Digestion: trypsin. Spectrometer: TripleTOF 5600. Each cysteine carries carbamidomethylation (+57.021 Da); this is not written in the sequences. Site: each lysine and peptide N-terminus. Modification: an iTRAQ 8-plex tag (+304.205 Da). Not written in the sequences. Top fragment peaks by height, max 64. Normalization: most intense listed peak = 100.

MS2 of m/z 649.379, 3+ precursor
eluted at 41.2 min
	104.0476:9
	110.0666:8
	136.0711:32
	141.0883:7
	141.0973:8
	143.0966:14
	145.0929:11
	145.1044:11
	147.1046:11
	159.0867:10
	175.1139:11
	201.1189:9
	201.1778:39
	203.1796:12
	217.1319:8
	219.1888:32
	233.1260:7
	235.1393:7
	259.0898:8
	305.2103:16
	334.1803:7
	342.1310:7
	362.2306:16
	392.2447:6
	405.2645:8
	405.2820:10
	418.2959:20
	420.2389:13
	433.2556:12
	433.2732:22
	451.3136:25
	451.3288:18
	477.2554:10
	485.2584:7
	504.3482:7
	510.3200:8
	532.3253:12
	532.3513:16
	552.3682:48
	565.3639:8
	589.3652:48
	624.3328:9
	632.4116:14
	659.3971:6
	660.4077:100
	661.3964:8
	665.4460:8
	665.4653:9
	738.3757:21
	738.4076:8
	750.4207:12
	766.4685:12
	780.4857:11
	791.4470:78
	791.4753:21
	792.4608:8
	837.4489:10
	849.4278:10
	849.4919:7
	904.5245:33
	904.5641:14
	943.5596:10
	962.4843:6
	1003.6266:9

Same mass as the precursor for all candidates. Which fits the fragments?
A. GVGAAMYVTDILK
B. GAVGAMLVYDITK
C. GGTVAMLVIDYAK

GAVGAMLVYDITK, option B. Totals of matched b and y ions: 5 for A, 10 for B and 2 for C.

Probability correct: 99%
Fragment matches:
b1	362.2306
a2	405.2820
b2	433.2732
y1	451.3136
a3	504.3482
y2	552.3682
b4	589.3652
b5	660.4077
y3	665.4460
y4	780.4857
b6	791.4470
b7	904.5245